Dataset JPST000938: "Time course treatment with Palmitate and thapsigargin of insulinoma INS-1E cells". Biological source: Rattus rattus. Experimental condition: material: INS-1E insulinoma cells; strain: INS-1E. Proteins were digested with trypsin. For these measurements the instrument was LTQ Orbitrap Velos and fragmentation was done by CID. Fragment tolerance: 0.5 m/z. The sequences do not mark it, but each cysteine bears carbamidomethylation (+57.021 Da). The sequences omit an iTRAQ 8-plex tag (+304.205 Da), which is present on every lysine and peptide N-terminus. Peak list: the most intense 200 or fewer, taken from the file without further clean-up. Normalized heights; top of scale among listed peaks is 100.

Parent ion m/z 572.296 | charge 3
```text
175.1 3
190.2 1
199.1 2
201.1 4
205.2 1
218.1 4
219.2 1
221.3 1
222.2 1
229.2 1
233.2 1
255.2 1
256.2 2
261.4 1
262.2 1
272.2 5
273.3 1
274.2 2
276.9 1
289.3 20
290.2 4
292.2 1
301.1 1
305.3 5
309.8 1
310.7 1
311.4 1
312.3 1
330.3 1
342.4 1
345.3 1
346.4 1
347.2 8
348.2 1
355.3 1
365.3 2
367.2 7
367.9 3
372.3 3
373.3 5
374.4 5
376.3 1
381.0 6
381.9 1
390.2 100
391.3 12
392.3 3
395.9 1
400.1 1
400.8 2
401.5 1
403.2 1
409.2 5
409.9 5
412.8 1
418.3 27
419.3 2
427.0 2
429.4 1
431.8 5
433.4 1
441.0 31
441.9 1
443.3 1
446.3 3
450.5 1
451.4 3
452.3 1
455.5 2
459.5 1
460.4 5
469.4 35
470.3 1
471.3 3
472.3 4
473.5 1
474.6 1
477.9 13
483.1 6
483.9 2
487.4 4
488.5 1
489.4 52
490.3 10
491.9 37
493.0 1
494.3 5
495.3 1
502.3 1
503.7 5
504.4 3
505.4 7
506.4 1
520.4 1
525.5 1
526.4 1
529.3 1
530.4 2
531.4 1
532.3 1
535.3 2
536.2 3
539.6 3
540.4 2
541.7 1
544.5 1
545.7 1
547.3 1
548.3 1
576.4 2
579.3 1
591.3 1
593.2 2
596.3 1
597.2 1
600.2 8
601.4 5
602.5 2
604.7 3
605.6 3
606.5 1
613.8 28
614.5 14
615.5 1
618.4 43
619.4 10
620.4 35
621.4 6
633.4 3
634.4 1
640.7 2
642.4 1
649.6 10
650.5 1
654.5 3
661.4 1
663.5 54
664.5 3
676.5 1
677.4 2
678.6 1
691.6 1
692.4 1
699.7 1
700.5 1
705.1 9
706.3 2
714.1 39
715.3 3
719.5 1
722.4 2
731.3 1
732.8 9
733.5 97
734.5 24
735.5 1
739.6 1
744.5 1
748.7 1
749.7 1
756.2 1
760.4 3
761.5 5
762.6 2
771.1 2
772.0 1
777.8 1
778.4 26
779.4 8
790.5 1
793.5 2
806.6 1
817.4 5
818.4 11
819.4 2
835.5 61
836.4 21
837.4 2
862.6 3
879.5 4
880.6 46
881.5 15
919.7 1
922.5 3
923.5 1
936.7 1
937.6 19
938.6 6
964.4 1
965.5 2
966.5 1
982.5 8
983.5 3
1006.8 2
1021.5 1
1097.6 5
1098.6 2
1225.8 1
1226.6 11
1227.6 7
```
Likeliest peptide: SLDLFGCEVTNR 99%
PTMs: only the fixed ones
Molecular formula: C66[13C]7H119N20[15N]O24S
Monoisotopic mass: 1713.8663 Da
Share of listed intensity explained: 74%
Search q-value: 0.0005
From protein: Acidic leucine-rich nuclear phosphoprotein 32 family member B (Anp32b, Q9EST6)
Position in protein: 117-128
Neutral mass: 1713.866 Da
What each peak is: y1 at 175.1, y2-NH3 at 272.2, y2 at 289.3, y3 at 390.2, y3 13C at 391.3, y7^2+ at 418.3, b5^2+ at 441.0, b6^2+ at 469.4, y4-H2O at 471.3, y4-NH3 at 472.3, y4-NH3 13C at 473.5, b2-H2O at 487.4, b2-H2O 13C at 488.5, y4 at 489.4, y4 13C at 490.3, y8^2+ at 491.9, b2 at 505.4, b2 13C at 506.4, b8^2+ at 613.8, y5 at 618.4, y5 13C at 619.4, b3 at 620.4, b3 13C at 621.4, b9^2+ at 663.5, b10-H2O^2+ at 705.1, b10^2+ at 714.1, b4 at 733.5, b4 13C at 734.5, y6-H2O at 760.4, y6 at 778.4, y6 13C at 779.4, y7-H2O at 817.4, y7-NH3 at 818.4, y7-NH3 13C at 819.4, y7 at 835.5, y7 13C at 836.4, b5 at 880.6, b5 13C at 881.5, b6 at 937.6, b6 13C at 938.6, y8 at 982.5, y8 13C at 983.5, b7 at 1097.6, b7 13C at 1098.6, b8 at 1226.6, b8 13C at 1227.6